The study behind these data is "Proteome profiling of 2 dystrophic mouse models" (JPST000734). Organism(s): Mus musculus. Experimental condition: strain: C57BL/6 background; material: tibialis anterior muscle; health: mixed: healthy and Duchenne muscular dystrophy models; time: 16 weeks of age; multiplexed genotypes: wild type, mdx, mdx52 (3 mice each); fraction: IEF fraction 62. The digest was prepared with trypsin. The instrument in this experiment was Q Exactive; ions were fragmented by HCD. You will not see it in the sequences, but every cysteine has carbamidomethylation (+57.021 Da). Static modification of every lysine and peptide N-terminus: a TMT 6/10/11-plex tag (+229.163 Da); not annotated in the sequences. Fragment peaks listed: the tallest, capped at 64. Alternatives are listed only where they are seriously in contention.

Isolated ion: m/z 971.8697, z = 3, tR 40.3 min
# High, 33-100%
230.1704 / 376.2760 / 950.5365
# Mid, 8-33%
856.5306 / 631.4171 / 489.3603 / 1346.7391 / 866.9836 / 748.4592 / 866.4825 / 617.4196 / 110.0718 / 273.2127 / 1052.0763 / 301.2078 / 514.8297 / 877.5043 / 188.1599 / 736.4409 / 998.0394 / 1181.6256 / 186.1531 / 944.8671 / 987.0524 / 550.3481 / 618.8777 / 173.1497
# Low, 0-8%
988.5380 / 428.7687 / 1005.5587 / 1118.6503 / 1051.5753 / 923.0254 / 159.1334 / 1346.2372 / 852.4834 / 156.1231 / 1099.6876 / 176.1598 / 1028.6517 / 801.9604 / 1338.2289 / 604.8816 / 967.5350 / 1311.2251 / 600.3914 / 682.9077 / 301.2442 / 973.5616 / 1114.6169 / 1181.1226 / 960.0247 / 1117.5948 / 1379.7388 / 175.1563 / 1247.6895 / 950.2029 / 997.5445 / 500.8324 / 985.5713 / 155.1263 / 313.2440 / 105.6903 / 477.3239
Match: AM[Oxidation]KDEEKMELQEMQLK
Probability: 80%
Lower-ranked matches: AMKDEEKM[Oxidation]ELQEMQLK (confidence 15%)
Too few site-determining ions to place the modification firmly.
Observed mass: 2912.587 Da
Ion assignments (top candidate): whole tag (230.17), a(1) (273.21), b(1) (301.21), y(1) (376.28), y(2) (489.36), y(3)-NH3 (600.39), y(3) (617.42), y(4) (748.46), b(4)-CH4SO (856.53), y(5) (877.50), precursor-CH4SO+++ (950.54), b(5)-CH4SO (985.57), y(6)-NH3 (988.54), y(12)++ (997.54), y(12)++ iso1 (998.04), y(6) (1005.56), b(6)-CH4SO (1114.62), y(7) (1118.65), y(8) (1247.69)